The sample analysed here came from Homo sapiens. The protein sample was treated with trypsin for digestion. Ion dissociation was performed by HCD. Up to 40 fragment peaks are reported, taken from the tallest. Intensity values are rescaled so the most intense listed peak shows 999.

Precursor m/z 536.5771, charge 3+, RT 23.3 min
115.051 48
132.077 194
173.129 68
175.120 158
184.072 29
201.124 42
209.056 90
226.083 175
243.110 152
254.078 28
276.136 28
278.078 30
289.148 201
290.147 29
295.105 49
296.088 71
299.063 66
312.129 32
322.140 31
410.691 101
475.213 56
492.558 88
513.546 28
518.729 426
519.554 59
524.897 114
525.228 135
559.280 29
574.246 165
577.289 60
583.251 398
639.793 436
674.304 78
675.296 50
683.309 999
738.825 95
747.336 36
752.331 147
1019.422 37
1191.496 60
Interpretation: NQSLESEQDMRDR - 99%
Chemical formula: C61H102N22O27S | Monoisotopic mass: 1606.7005 Da | Precursor error: +5.5 ppm | Intensity explained: 75% | Cleavages seen: 10 of 12 | From protein: Serine/threonine-protein phosphatase with EF-hands 1 (PPEF1, O14829) | Residues: 82-94 | Organism: Homo sapiens | Measured neutral mass: 1606.709 Da | Order taken from the database: Q8-D9, M10-R11
Labelled peaks: 683.309 is y11(2+) | 639.793 is y10(2+) | 518.729 is y8(2+) | 583.251 is y9(2+) | 289.148 is y4(2+) | 226.083 is b2-NH3 | 574.246 is y9-H2O(2+) | 175.120 is y1 | 243.110 is b2 | 410.691 is y6(2+) | 738.825 is y12-NH3(2+) | 674.304 is y5-H2O | 173.129 is int. SL-CO | 577.289 is y4 | 475.213 is y7(2+) | 675.296 is y5-NH3 | 201.124 is int. SL | 1019.422 is y8-NH3 | 747.336 is y12(2+) | 312.129 is b3-H2O | 290.147 is y2 | 559.280 is y4-H2O